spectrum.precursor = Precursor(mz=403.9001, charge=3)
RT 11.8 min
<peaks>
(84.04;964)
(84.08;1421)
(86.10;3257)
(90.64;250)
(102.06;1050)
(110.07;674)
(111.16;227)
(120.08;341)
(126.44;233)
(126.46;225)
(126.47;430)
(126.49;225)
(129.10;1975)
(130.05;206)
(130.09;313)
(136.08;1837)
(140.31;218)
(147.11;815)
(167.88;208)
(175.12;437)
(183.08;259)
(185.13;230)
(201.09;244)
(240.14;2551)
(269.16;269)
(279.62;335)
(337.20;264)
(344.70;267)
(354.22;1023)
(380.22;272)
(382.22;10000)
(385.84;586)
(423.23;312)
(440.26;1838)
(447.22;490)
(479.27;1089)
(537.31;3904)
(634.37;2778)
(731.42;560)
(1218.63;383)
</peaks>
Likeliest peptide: RGPAPPPPPPAR
Reliability: 99%
Competing matches: none
Elemental formula: C55H88N18O13
Monoisotopic mass: 1208.6778 Da
Cleavages seen: 6 of 11
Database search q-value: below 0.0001
Organism: Sordaria macrospora
Order not shown by the fragments: R1-A4, P9-A11
Ions assigned: y1+ 175.12, b5++ 240.14, y5++ 269.16, a4+ 354.22, b4+ 382.22, y4-NH3+ 423.23, y4+ 440.26, b5+ 479.27, y5+ 537.31, y6+ 634.37, y7+ 731.42

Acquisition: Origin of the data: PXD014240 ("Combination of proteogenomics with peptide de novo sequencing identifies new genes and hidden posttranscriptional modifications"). The sample derives from Sordaria macrospora. The sample: strain: R19027 (wild type); genotype: wild type; genome: PRJNA391581; material: mycelium; time: 7 days; medium: BMM liquid medium; method: trypsin digestion, pH 8. Proteins were proteolysed with trypsin.